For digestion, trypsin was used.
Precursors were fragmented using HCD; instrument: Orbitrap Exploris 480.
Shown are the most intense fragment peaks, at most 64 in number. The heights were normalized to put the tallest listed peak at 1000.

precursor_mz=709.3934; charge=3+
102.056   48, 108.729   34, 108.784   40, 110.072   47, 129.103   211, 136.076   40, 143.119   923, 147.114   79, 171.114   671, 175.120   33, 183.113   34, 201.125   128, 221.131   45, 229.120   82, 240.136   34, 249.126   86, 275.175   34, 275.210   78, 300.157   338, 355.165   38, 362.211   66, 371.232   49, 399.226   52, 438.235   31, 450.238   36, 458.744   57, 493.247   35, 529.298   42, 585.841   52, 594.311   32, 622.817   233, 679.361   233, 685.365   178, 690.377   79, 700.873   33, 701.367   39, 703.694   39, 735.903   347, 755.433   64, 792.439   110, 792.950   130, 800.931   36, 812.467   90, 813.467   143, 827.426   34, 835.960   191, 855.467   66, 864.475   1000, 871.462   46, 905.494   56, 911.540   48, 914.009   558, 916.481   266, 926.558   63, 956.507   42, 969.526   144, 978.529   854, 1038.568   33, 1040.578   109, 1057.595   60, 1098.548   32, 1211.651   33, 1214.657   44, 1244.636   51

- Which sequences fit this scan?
  - AVEVGSLLLGRDPETGEQKK (confidence 99%)

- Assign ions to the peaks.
  147.114 (y1), 275.210 (y2), 690.377 (y6), 916.481 (y8), 458.744 (y8 2+), 594.311 (y10 2+), 1244.636 (y11), 622.817 (y11 2+), 679.361 (y12 2+), 735.903 (y13 2+), 792.439 (y14 2+), 835.960 (y15 2+), 864.475 (y16 2+), 914.009 (y17 2+), 978.529 (y18 2+), 171.114 (b2), 300.157 (b3), 399.226 (b4), 129.103 (y1-H2O), 855.467 (y16-H2O 2+), 905.494 (y17-NH3 2+), 969.526 (y18-H2O 2+), 438.235 (b5-H2O), 143.119 (a2), 371.232 (a4), 183.113 (internal SL-H2O), 201.125 (internal SL), 229.120 (internal VE), 102.056 (immonium E)
Probably mixed in: TFIMLKPDAVQR/2 at m/z 709.90, with 175.120 (y1), 249.126 (b2), 362.211 (b3), 685.365 (y6), 813.467 (y7), 1057.595 (y9)